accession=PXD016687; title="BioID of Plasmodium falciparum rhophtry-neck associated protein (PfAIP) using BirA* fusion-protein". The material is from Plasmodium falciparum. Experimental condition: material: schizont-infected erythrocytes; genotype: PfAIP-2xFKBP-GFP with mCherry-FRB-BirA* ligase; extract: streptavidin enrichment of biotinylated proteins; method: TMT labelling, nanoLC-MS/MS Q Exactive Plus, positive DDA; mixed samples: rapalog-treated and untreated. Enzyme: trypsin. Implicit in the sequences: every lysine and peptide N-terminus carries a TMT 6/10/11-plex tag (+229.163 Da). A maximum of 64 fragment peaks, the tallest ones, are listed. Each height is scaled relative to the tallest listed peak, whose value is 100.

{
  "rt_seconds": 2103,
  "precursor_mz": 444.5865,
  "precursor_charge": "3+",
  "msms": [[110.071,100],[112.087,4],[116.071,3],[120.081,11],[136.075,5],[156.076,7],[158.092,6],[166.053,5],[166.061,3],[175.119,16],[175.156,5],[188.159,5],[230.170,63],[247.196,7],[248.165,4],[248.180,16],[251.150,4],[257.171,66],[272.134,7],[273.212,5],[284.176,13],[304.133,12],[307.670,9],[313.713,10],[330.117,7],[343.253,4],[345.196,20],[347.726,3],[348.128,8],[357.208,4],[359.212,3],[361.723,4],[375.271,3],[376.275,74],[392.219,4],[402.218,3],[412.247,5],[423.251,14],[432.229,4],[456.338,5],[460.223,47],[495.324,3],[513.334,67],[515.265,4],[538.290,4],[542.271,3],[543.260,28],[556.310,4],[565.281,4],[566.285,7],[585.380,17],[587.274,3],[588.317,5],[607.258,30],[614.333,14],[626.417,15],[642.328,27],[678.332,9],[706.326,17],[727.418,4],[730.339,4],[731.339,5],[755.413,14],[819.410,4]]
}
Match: N(+0.98)DM(+15.99)VLHK - 99%
Theoretical neutral mass: 1330.7321 Da | Intensity explained: 69% | Taxon: Plasmodium falciparum | Neutral mass: 1330.738 Da | Residues whose order the peaks leave open: none
Ion assignments:
y1: 376.275
y2: 513.334
y2^2: 257.171
y3: 626.417
y3^2: 313.713
b1: 345.196
b2: 460.223
b3: 607.258
b4: 706.326
b5: 819.410
y2-H2O: 495.324
b3-CH4SO: 543.260
b4-CH4SO: 642.328
b5-CH4SO: 755.413
a2: 432.229
a4: 678.332
prec-CH4SO^3: 423.251
internal LH: 251.150
imm(H): 110.071
intact tag: 230.170